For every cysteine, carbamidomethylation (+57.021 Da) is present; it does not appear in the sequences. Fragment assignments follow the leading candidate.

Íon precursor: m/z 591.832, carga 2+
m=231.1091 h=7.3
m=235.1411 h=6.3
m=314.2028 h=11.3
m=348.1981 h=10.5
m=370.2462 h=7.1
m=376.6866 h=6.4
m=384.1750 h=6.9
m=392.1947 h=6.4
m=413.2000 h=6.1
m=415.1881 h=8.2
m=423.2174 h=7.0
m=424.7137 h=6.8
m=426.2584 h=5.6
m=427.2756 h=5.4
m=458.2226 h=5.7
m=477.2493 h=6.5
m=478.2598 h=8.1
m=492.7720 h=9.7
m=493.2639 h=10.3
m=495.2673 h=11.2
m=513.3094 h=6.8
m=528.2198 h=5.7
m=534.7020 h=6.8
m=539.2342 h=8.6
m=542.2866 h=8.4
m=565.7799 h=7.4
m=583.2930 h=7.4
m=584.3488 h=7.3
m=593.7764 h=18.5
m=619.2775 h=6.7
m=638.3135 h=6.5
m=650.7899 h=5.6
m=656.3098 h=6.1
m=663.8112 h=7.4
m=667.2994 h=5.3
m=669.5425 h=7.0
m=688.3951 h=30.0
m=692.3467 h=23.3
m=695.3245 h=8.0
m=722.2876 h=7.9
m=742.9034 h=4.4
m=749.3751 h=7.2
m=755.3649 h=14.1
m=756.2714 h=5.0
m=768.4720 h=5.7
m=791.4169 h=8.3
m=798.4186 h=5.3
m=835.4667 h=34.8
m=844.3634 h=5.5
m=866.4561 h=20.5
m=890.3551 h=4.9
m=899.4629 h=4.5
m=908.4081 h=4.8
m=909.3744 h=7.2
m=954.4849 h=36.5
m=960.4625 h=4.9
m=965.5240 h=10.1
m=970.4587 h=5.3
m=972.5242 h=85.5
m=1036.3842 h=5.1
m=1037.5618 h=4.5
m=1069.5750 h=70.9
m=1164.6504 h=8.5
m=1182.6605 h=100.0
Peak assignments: 348.1981 = b3, 478.2598 = y10-NH3++, 495.2673 = b4, 688.3951 = y8, 749.3751 = b8-H2O, 835.4667 = y9, 866.4561 = b9, 965.5240 = b10, 972.5242 = y10, 1069.5750 = y11, 1182.6605 = precursor
Peptide matches: {"LPHFGGASVVAK": "99%"}
Modified residues: none; Elemental formula: C55H87N15O14; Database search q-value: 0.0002; Protein match: Fibrous sheath-interacting protein 2 (Fsip2, A2ARZ3); Protein positions: 5265-5276; Species: Mus musculus; Observed mass: 1181.649 Da; Residues whose order the peaks leave open: G5-V9, A11-K12

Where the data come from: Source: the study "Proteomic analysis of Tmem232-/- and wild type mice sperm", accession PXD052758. Organism of origin: Mus musculus. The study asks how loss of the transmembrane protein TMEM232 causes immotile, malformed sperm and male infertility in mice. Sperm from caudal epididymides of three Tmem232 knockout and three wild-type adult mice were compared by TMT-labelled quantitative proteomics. Sample conditions: material: sperm from caudal epididymis; time: 8 weeks old; multiplexed genotypes: Tmem232 knockout and wild type. The digestion used trypsin. Mass spectrometer: timsTOF Pro. These are deconvoluted peaks, so an ion of higher charge, the precursor included, can appear at its 1+ m/z.